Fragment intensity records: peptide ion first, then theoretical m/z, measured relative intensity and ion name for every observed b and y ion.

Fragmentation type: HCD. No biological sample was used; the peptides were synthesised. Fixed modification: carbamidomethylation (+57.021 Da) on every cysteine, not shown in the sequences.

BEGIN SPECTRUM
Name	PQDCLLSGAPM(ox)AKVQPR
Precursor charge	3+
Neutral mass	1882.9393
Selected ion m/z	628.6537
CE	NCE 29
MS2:
(175.119 6) "y1"
(226.119 39) "b2"
(272.172 10) "y2"
(341.146 24) "b3"
(349.719 3) "y6(2+)"
(400.230 7) "y3"
(423.237 7) "y7(2+)"
(471.763 100) "y8(2+)"
(499.299 15) "y4"
(501.176 13) "b4"
(507.282 7) "y9(2+)"
(535.792 13) "y10(2+)"
(579.308 36) "y11(2+)"
(614.260 18) "b5"
(627.394 12) "y5"
(635.850 34) "y12(2+)"
(692.392 14) "y13(2+)"
(698.431 22) "y6"
(727.344 10) "b6"
(772.408 17) "y14(2+)"
(814.376 3) "b7"
(829.921 45) "y15(2+)"
(845.466 4) "y7"
(871.398 6) "b8"
(893.951 14) "y16(2+)"
(942.519 28) "y8"
(1013.556 4) "y9"
(1070.578 6) "y10"
(1157.609 10) "y11"
END SPECTRUM

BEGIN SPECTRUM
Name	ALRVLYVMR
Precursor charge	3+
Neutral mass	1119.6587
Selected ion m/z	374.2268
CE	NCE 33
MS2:
(171.118 5) "b3(2+)"
(175.119 80) "y1"
(185.128 9) "b2"
(203.118 14) "y3(2+)"
(306.159 87) "y2"
(341.230 70) "b3"
(405.228 100) "y3"
(440.298 45) "b4"
(468.776 26) "y7(2+)"
(525.318 19) "y8(2+)"
(553.382 59) "b5"
(568.291 73) "y4"
(681.375 8) "y5"
(716.445 19) "b6"
(780.444 6) "y6"
END SPECTRUM

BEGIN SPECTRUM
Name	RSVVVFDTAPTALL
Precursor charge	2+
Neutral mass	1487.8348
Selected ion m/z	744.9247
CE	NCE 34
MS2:
(132.102 2) "y1"
(245.186 16) "y2"
(316.223 2) "y3"
(343.209 2) "b3"
(402.224 2) "b7(2+)"
(442.277 8) "b4"
(452.748 13) "b8(2+)"
(488.267 5) "b9(2+)"
(514.324 16) "y5"
(536.793 2) "b10(2+)"
(541.346 21) "b5"
(585.361 1) "y6"
(587.317 2) "b11(2+)"
(688.414 9) "b6"
(803.441 24) "b7"
(904.489 19) "b8"
(975.526 100) "b9"
(1173.626 6) "b11"
(1244.663 20) "b12"
(1357.747 1) "b13"
END SPECTRUM

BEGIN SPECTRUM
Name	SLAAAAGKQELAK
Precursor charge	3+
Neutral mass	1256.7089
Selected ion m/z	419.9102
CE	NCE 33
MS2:
(147.113 47) "y1"
(201.123 87) "b2"
(218.150 40) "y2"
(272.160 13) "b3"
(331.234 17) "y3"
(335.698 2) "b8(2+)"
(343.198 2) "b4"
(358.719 6) "y6(2+)"
(387.229 35) "y7(2+)"
(414.235 4) "b5"
(422.748 76) "y8(2+)"
(458.267 100) "y9(2+)"
(460.277 15) "y4"
(485.272 2) "b6"
(493.785 70) "y10(2+)"
(520.790 3) "b11(2+)"
(529.304 86) "y11(2+)"
(556.309 9) "b12(2+)"
(585.846 3) "y12(2+)"
(588.335 27) "y5"
(670.388 3) "b8"
(716.430 12) "y6"
(773.452 63) "y7"
(844.489 44) "y8"
(915.526 30) "y9"
(986.563 4) "y10"
END SPECTRUM

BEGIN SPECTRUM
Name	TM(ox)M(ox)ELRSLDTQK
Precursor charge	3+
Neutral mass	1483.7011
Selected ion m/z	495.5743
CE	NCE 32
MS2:
(147.113 51) "y1"
(249.090 26) "b2"
(275.171 7) "y2"
(376.219 39) "y3"
(396.126 2) "b3"
(397.680 4) "b6(2+)"
(424.235 9) "y7(2+)"
(441.196 3) "b7(2+)"
(480.777 41) "y8(2+)"
(491.246 19) "y4"
(525.168 5) "b4"
(545.299 32) "y9(2+)"
(555.252 13) "b9(2+)"
(604.330 3) "y5"
(618.816 100) "y10(2+)"
(691.362 6) "y6"
(692.334 32) "y11(2+)"
(847.463 1) "y7"
(1109.497 4) "b9"
END SPECTRUM

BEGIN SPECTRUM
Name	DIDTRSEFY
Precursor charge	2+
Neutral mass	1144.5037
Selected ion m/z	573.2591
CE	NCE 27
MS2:
(182.081 60) "y1"
(229.118 15) "b2"
(329.150 15) "y2"
(344.145 3) "b3"
(601.294 3) "b5"
(688.326 2) "b6"
(701.325 5) "y5"
(802.373 22) "y6"
(817.369 45) "b7"
(917.400 100) "y7"
(964.437 45) "b8"
END SPECTRUM

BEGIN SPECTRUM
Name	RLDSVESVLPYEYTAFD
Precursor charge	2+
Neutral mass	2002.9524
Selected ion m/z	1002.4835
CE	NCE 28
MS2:
(281.113 14) "y2"
(352.150 2) "y3"
(385.219 2) "b3"
(453.198 3) "y4"
(500.277 4) "b9(2+)"
(548.803 2) "b10(2+)"
(571.320 3) "b5"
(616.261 2) "y5"
(694.856 6) "b12(2+)"
(700.362 5) "b6"
(776.388 2) "b13(2+)"
(787.394 3) "b7"
(826.912 3) "b14(2+)"
(886.463 24) "b8"
(999.547 100) "b9"
(1005.420 20) "y8"
(1118.504 5) "y9"
(1259.663 8) "b11"
(1388.706 11) "b12"
(1551.769 5) "b13"
(1652.817 3) "b14"
(1723.854 4) "b15"
END SPECTRUM

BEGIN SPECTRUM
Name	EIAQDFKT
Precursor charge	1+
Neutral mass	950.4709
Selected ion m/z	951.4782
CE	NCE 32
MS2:
(243.134 100) "b2"
(248.160 92) "y2"
(314.171 56) "b3"
(395.229 61) "y3"
(442.230 18) "b4"
(510.256 66) "y4"
(557.257 76) "b5"
(638.314 31) "y5"
(704.325 17) "b6"
(709.352 66) "y6"
(822.436 13) "y7"
(832.420 16) "b7"
END SPECTRUM

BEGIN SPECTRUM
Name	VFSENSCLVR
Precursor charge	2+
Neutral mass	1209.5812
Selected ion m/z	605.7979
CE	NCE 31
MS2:
(175.119 7) "y1"
(247.144 17) "b2"
(274.187 3) "y2"
(334.176 3) "b3"
(387.271 2) "y3"
(482.729 1) "y8(2+)"
(547.302 4) "y4"
(556.264 3) "y9(2+)"
(634.334 11) "y5"
(748.377 23) "y6"
(877.420 16) "y7"
(964.452 100) "y8"
(1111.520 12) "y9"
END SPECTRUM

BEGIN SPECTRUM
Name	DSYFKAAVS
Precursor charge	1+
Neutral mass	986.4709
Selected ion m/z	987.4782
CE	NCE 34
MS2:
(203.066 9) "b2"
(366.130 100) "b3"
(475.287 30) "y5"
(513.198 39) "b4"
(622.356 8) "y6"
(641.293 9) "b5"
(712.330 100) "b6"
(783.367 67) "b7"
(882.436 20) "b8"
END SPECTRUM